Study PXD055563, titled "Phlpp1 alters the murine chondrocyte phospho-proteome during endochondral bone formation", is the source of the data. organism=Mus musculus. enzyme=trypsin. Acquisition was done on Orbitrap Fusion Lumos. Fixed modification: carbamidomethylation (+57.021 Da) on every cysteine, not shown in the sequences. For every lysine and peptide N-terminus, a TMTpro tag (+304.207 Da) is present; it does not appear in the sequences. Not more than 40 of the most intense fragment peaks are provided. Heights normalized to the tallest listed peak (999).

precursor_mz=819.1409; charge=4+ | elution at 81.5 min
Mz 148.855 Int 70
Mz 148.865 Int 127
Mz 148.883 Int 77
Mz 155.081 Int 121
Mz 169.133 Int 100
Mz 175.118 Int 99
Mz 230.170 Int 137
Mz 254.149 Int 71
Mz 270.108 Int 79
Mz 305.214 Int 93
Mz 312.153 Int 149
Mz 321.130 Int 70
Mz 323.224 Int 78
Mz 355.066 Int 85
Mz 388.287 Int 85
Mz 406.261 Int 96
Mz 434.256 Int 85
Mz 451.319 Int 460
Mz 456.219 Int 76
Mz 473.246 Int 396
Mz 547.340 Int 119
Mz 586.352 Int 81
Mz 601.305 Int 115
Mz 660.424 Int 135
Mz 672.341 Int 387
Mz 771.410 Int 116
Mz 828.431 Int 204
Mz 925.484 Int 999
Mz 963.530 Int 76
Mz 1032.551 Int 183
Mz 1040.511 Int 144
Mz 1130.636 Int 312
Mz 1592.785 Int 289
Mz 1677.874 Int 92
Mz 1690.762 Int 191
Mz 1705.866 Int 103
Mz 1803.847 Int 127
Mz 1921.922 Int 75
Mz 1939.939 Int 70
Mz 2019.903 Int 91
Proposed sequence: ELLTSDS[Phospho]PPHNDIM[Oxidation]SPVDPGVAQPNSR, probability 95%
Chemical formula: C129[13C]7H219N36[15N]2O51PS
Theoretical neutral mass: 3272.5345 Da
Backbone bonds with an ion: 14 of 26
Protein match: Forkhead box protein O1 (Foxo1, Q9R1E0)
Species: Mus musculus
Residues the ladder does not order: T4-D6, S7-D12, M14-V17, P24-S26
Assigned peaks: y1 at 175.12; y4 at 473.25; y5 at 601.31; y6 at 672.34; y7 at 771.41; y8 at 828.43; y9 at 925.48; y10 at 1040.51; b1 at 434.26; b2 at 547.34; b3 at 660.42; b6 at 963.53; b12 at 1690.76; b13 at 1803.85; y4-NH3 at 456.22; b7-H3PO4 at 1032.55; b12-H3PO4 at 1592.79; b13-H3PO4 at 1705.87; b15-H3PO4 at 1939.94; b15-H2O at 2019.90; a1 at 406.26; int PG at 155.08; int PGV at 254.15; int DPG at 270.11; int PVD at 312.15; intact tag at 305.21